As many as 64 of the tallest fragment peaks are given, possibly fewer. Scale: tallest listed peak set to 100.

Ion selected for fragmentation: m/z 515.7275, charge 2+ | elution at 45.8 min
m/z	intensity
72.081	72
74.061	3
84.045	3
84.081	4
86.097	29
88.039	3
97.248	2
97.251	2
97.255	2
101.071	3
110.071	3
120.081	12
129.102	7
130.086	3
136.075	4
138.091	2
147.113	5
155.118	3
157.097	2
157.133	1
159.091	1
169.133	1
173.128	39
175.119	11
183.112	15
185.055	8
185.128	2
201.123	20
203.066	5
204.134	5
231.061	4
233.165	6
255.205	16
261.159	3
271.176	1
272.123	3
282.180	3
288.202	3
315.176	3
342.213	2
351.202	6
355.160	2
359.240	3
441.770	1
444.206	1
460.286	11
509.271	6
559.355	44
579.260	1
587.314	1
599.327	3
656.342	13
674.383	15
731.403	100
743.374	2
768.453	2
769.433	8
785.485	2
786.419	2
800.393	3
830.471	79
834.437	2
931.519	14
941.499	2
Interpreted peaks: [(84.081, "imm K-17"), (88.039, "a1"), (120.081, "imm F"), (129.102, "y1-18"), (130.086, "y1-17"), (147.113, "y1"), (203.066, "a2"), (204.134, "y2"), (231.061, "b2"), (351.202, "y3"), (509.271, "y5"), (656.342, "y6"), (743.374, "y7"), (800.393, "y8")]
Best hit: DDGSFSAFGK
ID confidence: high, 90%
Monoisotopic mass: 1029.4403 Da; Mass error: +0.1 ppm; Explained intensity: 12%; Cleavages seen: 7 of 9; Protein match: Putative macroglobulin/complement (A0A3Q0KJ08); Protein's organism: Schistosoma mansoni; Precursor neutral mass: 1029.440 Da

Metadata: The sample was prepared from Schistosoma mansoni. Reanalysis of shotgun proteomics data from dissected esophageal fragments of adult Schistosoma mansoni worms, aimed at characterising esophageal gland proteins (such as MEG proteins) as potential vaccine antigens. The original design compared esophageal fragments with the posterior male body as a reference proteome. Recorded for this sample: material: esophageal fragment of adult worm; time: adult, 45 days after mouse infection. Digestion enzyme: trypsin. Instrument used: Q Exactive HF.